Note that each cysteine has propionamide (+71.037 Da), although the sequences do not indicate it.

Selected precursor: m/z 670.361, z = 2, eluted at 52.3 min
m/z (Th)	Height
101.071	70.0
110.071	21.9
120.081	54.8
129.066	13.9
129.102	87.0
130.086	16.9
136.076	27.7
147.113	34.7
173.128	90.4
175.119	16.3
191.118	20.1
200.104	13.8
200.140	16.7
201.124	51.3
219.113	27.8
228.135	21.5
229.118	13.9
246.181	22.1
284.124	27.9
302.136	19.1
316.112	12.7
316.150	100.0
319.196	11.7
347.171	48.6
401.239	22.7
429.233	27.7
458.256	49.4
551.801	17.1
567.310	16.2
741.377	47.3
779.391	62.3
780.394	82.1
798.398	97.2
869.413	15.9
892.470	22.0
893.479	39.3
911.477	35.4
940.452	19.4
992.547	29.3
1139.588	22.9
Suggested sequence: TVDILGPGEPDVK
Confidence in the match: 99%
Monoisotopic mass: 1338.7031 Da; Intensity explained: 60%; Species: Bos taurus; Observed mass: 1338.707 Da; Order not fixed by the main ion series: T1-V2, P7-E9, P10-D11
Assigned peaks: {"129.102": "y1-H2O", "130.086": "y1-NH3", "147.113": "y1", "173.128": "a2", "201.124": "b2", "229.118": "internal DI", "246.181": "y2", "284.124": "internal PGE", "316.150": "b3", "401.239": "a4", "429.233": "b4", "458.256": "y4", "741.377": "y7", "780.394": "y8-H2O", "798.398": "y8", "893.479": "y9-H2O", "911.477": "y9", "1139.588": "y11"}

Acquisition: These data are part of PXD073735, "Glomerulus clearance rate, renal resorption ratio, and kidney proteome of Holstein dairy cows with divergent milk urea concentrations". The sample originates from Bos taurus. The study asks why Holstein dairy cows with high milk urea concentrations have lower renal clearance of urea, uric acid and creatinine. It compares renal clearance and the kidney cortex and medulla proteome of 9 high-milk-urea cows with 9 low-milk-urea cows kept on the same diet. The proteins had been digested by trypsin. MS instrument: Q Exactive HF.